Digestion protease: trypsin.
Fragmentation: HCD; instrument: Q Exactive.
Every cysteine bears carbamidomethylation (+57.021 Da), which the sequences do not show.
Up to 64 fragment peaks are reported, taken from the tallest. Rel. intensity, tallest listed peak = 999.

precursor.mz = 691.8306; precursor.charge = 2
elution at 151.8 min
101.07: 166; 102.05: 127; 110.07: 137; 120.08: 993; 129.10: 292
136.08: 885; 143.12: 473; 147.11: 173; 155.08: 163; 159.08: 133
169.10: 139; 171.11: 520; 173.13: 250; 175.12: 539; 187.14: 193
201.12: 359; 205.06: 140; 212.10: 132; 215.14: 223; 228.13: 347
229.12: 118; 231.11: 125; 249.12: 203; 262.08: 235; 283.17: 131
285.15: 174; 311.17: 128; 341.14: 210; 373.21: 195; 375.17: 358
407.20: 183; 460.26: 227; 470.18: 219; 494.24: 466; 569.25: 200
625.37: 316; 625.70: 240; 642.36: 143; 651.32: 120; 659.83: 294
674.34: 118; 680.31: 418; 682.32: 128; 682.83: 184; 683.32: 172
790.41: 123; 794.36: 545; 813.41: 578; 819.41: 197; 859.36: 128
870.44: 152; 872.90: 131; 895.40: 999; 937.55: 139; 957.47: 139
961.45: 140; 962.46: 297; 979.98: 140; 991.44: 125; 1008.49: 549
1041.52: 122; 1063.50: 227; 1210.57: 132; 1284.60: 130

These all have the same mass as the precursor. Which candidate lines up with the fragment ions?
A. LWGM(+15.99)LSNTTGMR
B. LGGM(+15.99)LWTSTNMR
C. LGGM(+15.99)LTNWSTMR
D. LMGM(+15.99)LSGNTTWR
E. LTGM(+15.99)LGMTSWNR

C, LGGM(+15.99)LTNWSTMR.

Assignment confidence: 99%
Peak identities: 143.12: a2 | 171.11: b2 | 175.12: y1 | 228.13: b3 | 262.08: int GGM(+15.99) | 311.17: b4-CH4SO | 375.17: b4 | 407.20: y3 | 494.24: y4 | 659.83: p-CH4SO++ | 680.31: y5 | 682.83: p-H2O++ | 683.32: p-NH3++ | 794.36: y6 | 895.40: y7 | 1008.49: y8